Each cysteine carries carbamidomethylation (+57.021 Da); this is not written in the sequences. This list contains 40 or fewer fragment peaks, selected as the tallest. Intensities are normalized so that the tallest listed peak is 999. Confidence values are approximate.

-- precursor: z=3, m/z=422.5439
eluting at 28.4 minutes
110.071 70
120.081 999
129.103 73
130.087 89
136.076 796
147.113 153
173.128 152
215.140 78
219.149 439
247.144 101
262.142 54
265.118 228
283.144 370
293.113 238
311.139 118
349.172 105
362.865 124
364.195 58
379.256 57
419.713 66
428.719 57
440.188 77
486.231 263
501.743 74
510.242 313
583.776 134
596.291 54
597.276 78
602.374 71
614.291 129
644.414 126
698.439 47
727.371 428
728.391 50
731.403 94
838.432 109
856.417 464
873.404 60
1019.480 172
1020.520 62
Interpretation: VFYELQHSDK 0.99
Modified residues: none; Elemental formula: C58H84N14O18; Monoisotopic mass: 1264.6088 Da; Precursor error: +0.8 ppm; Intensity explained: 82%; Bond coverage: 9 of 9; Measured neutral mass: 1264.610 Da; Stretches of unproven order: none
Fragment ions:
110.071 70 immonium H
120.081 999 immonium F
129.103 73 y1-H2O
130.087 89 y1-NH3
136.076 796 immonium Y
147.113 153 y1
173.128 152 unknown
215.140 78 unknown
219.149 439 a2
247.144 101 b2
262.142 54 y2
265.118 228 int(YE-CO)
283.144 370 int(FY-CO)
293.113 238 int(YE)
311.139 118 int(FY)
349.172 105 y3
362.865 124 unknown
364.195 58 y6 2+
379.256 57 unknown
419.713 66 y7-H2O 2+
428.719 57 y7 2+
440.188 77 unknown
486.231 263 y4
501.743 74 unknown
510.242 313 y8 2+
583.776 134 y9 2+
596.291 54 unknown
597.276 78 unknown
602.374 71 unknown
614.291 129 y5
644.414 126 unknown
698.439 47 unknown
727.371 428 y6
728.391 50 unknown
731.403 94 unknown
838.432 109 unknown
856.417 464 y7
873.404 60 unknown
1019.480 172 y8
1020.520 62 unknown

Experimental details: Origin (species): Homo sapiens. For digestion, trypsin was used. Frag. method: HCD.